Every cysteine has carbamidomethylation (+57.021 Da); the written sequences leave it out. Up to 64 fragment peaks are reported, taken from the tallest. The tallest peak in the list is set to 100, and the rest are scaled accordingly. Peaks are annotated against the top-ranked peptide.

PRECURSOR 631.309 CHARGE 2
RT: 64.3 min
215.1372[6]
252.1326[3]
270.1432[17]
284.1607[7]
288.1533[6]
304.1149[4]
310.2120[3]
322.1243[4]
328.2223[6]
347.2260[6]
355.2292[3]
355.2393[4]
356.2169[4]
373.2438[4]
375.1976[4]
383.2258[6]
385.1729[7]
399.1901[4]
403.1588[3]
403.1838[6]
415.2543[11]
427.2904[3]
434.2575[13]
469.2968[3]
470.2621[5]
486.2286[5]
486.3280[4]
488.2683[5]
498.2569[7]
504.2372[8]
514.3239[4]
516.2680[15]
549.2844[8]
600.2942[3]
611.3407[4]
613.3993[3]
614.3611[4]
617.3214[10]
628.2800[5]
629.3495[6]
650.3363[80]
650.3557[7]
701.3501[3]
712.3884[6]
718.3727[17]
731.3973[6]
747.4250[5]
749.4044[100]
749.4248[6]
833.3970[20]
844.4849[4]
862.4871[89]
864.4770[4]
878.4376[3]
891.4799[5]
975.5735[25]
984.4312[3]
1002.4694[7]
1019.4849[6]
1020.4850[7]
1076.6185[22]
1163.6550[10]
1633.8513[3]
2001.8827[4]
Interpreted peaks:
mz,ion
375.1976,y3
504.2372,y4
617.3214,y5
718.3727,y6
833.3970,y7
1019.4849,y8
486.2286,y4-H2O
600.2942,y5-NH3
701.3501,y6-NH3
984.4312,b8-NH3
215.1372,a2
1020.4850,y8 M+1
Candidate: EIWDTIENNK - 90%
Modified residues: none; Formula: C55H84N14O20; Monoisotopic mass: 1260.5986 Da; Share of listed intensity explained: 14%; Bonds covered: 6 of 9
Probable second peptide in the scan: VSTLLVTDSISK (2+), giving b3 288.1533, y3 347.2260, y4 434.2575, b5 514.3239, y5 549.2844, y6 650.3363, y7 749.4044, y8 862.4871, y9 975.5735, y10 1076.6185, y11 1163.6550

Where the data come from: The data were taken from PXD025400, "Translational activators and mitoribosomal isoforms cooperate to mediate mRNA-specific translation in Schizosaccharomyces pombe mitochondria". Species of origin: Schizosaccharomyces pombe 927. The protease used was trypsin. Mass spectrometer used: timsTOF Pro.